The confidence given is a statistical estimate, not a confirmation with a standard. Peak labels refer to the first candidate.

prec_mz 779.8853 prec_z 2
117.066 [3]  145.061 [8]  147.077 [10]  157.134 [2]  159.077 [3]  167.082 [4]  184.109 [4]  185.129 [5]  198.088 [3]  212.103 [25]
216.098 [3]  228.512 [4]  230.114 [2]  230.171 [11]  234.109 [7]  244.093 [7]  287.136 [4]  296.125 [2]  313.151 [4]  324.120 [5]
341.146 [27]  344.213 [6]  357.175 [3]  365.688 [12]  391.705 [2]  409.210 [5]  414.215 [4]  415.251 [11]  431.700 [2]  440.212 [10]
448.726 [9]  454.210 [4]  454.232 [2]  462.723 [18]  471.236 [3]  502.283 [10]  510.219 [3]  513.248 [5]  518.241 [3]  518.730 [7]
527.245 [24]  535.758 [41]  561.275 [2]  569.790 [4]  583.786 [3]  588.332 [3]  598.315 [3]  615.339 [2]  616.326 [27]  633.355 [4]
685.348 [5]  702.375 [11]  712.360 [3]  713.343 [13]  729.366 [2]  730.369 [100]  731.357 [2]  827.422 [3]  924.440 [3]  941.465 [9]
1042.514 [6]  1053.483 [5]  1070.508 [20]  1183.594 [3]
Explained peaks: 730.369 = b(5) | 341.146 = PNE internal | 616.326 = b(4) | 212.103 = NP internal | 1070.508 = b(8) | 713.343 = b(5)-NH3 | 415.251 = b(2) | 702.375 = a(5) | 230.171 = whole tag | 502.283 = b(3) | 147.077 = y(2) | 941.465 = b(7) | 145.061 = SG internal | 234.109 = y(3) | 244.093 = NE internal | 1042.514 = a(8) | 344.213 = b(1) | 1053.483 = b(8)-NH3 | 185.129 = LA internal | 184.109 = NP-CO internal | 287.136 = y(4)-H2O | 1183.594 = b(9) | 159.077 = AS internal | 117.066 = SG-CO internal | 216.098 = y(3)-H2O | 588.332 = a(4) | 924.440 = b(7)-NH3 | 598.315 = b(4)-H2O | 357.175 = NEL internal | 712.360 = b(5)-H2O | 827.422 = b(6) | 157.134 = LA-CO internal | 454.232 = PNEL internal | 230.114 = AAS internal
Sequence: [TMT6plex]-NASNNPNELAASGA
Match confidence: 99%
Runners-up: none found
Elemental formula: C60[13C]4H104N19[15N]O25 | Theoretical neutral mass: 1557.7586 Da | Precursor error: -1.6 ppm | Share of listed intensity explained: 65% | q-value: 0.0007 | Source protein: Ribosome-associated complex subunit SSZ1 (SSZ1, P38788) | Location: 366-379 | Species: Saccharomyces cerevisiae | Specificity: one end was not made by the enzyme | Stretches of unproven order: G13-A14

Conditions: The sample is from Saccharomyces cerevisiae. The study asks which nuclear proteins change in abundance in the earliest stages of replicative aging in budding yeast. Nuclei from young daughter cells (about 0-2 generations) and moderately aged mother cells (about 6-7 generations) from mini-chemostat aging devices were compared by TMT proteomics, with 5 biological replicates per group multiplexed together. Peptides were produced with trypsin as the protease. Spectra were acquired on Q Exactive.